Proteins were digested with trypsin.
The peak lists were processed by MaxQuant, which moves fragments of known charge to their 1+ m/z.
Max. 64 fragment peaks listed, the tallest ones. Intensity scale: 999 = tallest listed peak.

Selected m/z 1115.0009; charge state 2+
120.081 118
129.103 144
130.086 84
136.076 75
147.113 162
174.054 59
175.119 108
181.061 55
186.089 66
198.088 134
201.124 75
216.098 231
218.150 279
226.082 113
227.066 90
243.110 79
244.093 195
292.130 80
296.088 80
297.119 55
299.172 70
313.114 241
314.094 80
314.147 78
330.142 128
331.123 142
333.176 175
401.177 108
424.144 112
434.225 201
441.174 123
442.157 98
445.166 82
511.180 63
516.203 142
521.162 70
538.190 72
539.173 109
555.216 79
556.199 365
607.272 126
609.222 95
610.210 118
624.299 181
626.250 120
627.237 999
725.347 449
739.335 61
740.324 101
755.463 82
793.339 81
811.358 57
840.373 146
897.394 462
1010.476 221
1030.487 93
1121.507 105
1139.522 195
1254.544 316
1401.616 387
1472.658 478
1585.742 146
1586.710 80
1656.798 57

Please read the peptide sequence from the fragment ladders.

Converting the precursor at m/z 1115.0009 (2+) to neutral mass gives 2227.987 Da.

Reading the y ions from the C-terminus, with water plus a proton (19.018) as the start:
y1 147.113: +128.095 = K
y2 218.150: +71.037 = A
y3 333.176: +115.026 = D
y4 434.225: +101.049 = T
y5 624.299: +190.074 = W(+3.99)
y6 725.347: +101.048 = T
y7 840.373: +115.026 = D
y8 897.394: +57.021 = G
y9 1010.476: +113.082 = L/I
y10 1139.522: +129.046 = E
y11 1254.544: +115.022 = D
y12 1401.616: +147.072 = F
y13 1472.658: +71.042 = A
y14 1585.742: +113.084 = L/I
Intact peptide (MH+) less the final y ion: 643.25 = residues left unassigned

We read the b series from the N-terminus, starting from a proton (1.007):
b2 244.093: +243.086 = maybe D + Q, or E + N, or G + W; order not shown
b3 331.123: +87.030 = S

Across the two ladders, b 331.123 to the complement of y 1585.742: 313.14 = residues left unassigned

Together the steps give <243.086>S<313.14>LAFDELGDTW(kyn)TDAK, with each open stretch written as its mass. Mass does not tell L from I, so L stands for either.

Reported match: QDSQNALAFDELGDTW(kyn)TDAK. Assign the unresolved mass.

The gap of 243.086 is QD, calculated 243.086.
The gap of 313.14 is QNA, calculated 313.139.
Peptide mass: 2227.987 Da (calculated).

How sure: 90%
Assignments:
120.081 F immonium
129.103 y1-H2O
130.086 y1-NH3
147.113 y1
186.089 int(NA)
201.124 y2-NH3
216.098 a2
218.150 y2
226.082 b2-H2O
227.066 b2-NH3
243.110 int(QN)
244.093 b2
292.130 int(TW(kyn))
299.172 int(NAL)
313.114 b3-H2O
314.094 b3-NH3
314.147 int(QNA)
330.142 int(SQN)
331.123 b3
333.176 y3
401.177 int(SQNA)
434.225 y4
441.174 b4-H2O
442.157 b4-NH3
445.166 int(DSQN)
555.216 b5-H2O
556.199 b5-NH3
607.272 y5-NH3
624.299 y5
626.250 b6-H2O
627.237 b6-NH3
725.347 y6
739.335 b7-H2O
740.324 b7-NH3
811.358 b8-NH3
840.373 y7
897.394 y8
1010.476 y9
1121.507 y10-H2O
1139.522 y10
1254.544 y11
1401.616 y12
1472.658 y13
1585.742 y14